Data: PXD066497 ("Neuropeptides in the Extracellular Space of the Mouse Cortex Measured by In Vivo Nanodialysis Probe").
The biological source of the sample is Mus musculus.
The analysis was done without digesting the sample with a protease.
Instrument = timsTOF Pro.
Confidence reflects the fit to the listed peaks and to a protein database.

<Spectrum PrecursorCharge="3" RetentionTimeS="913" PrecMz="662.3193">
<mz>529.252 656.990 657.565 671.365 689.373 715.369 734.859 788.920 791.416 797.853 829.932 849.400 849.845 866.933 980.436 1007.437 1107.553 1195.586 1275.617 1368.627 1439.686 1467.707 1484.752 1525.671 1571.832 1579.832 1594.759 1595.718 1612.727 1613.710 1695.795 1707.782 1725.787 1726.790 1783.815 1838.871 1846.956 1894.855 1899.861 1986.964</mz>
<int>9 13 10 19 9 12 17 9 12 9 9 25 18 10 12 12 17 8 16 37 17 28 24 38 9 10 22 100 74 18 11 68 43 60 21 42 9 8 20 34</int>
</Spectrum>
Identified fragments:
- y16++, 849.400
- b10, 1107.553
- b14, 1525.671
- b15 +S, 1612.727
- b16 +L, 1725.787
- b17 +L, 1838.871
- b15-H2O++, 797.853
- b16-H2O, 1707.782
- b16 iso1, 1726.790
Match: RMPFPVNHGASSEDSLLQ
Conf.: good
Mods: none | Elemental formula: C85H133N25O28S | Monoisotopic mass: 1983.9473 Da | Organism: Mus musculus | Precursor neutral mass: 1983.936 Da | Residues the ladder does not order: R1-M2, P3-A10, S11-D14